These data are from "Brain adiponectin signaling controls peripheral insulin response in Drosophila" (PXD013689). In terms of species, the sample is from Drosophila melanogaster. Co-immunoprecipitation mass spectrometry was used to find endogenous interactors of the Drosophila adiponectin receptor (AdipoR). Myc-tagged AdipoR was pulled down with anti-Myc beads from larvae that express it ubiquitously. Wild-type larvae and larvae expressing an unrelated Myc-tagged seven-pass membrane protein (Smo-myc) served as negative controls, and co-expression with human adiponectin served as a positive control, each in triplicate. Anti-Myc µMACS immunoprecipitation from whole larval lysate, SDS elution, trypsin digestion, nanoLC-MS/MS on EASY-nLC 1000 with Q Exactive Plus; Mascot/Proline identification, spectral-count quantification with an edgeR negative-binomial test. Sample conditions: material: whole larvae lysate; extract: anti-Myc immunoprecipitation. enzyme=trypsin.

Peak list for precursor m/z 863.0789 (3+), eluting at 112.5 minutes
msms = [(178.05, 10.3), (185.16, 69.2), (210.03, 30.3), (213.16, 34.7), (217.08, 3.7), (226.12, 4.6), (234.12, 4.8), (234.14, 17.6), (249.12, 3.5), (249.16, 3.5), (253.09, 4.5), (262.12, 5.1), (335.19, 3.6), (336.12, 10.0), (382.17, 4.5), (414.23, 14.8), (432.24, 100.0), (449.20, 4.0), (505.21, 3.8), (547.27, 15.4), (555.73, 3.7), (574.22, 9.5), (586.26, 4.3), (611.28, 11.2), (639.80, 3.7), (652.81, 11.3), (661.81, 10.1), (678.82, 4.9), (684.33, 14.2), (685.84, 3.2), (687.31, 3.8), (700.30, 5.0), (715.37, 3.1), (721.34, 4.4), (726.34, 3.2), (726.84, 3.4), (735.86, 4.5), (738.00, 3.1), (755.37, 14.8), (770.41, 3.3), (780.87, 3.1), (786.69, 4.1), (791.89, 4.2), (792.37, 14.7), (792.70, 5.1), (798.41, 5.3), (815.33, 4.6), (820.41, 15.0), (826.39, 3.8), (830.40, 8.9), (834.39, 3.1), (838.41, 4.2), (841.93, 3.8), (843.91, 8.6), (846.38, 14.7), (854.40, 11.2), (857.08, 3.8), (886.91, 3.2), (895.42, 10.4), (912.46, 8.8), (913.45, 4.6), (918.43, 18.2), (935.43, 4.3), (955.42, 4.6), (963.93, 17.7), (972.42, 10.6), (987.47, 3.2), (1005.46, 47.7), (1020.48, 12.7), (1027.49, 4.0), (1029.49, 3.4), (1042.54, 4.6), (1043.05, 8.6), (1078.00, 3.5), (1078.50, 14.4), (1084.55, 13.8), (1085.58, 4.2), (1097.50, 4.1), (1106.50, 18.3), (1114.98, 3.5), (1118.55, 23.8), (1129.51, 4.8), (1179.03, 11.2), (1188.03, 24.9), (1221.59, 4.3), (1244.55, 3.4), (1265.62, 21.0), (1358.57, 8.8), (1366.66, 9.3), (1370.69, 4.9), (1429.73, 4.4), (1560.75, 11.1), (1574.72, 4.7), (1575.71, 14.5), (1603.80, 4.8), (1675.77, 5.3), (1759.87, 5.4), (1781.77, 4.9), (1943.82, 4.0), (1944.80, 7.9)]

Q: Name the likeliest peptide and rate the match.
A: VLYGDLHNN(+0.98)GHTFISYAHDPTSK
Probability: 98%

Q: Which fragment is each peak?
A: 234.14 [y2], 335.19 [y3], 432.24 [y4], 547.27 [y5], 684.33 [y6], 755.37 [y7], 918.43 [y8], 1005.46 [y9], 1118.55 [y10], 1265.62 [y11], 1366.66 [y12], 1560.75 [y14], 780.87 [y14 2+], 1675.77 [y15], 895.42 [y16 2+], 963.93 [y17 2+], 1020.48 [y18 2+], 1078.00 [y19 2+], 1106.50 [y20 2+], 738.00 [y20 3+], 1188.03 [y21 2+], 213.16 [b2], 798.41 [b7], 912.46 [b8], 1027.49 [b9], 1221.59 [b11], 611.28 [b11 2+], 661.81 [b12 2+], 791.89 [b14 2+], 1078.50 [b19 2+], 414.23 [y4-H2O], 987.47 [y9-H2O], 886.91 [y16-NH3 2+], 955.42 [y17-NH3 2+], 1097.50 [y20-H2O 2+], 1179.03 [y21-H2O 2+], 652.81 [b12-H2O 2+], 726.34 [b13-H2O 2+], 726.84 [b13-NH3 2+], 826.39 [b15-H2O 2+], 185.16 [a2], 857.08 [parent-H2O 3+], 249.12 [TF internal], 253.09 [HD internal], 336.12 [YGD internal], 449.20 [LYGD internal]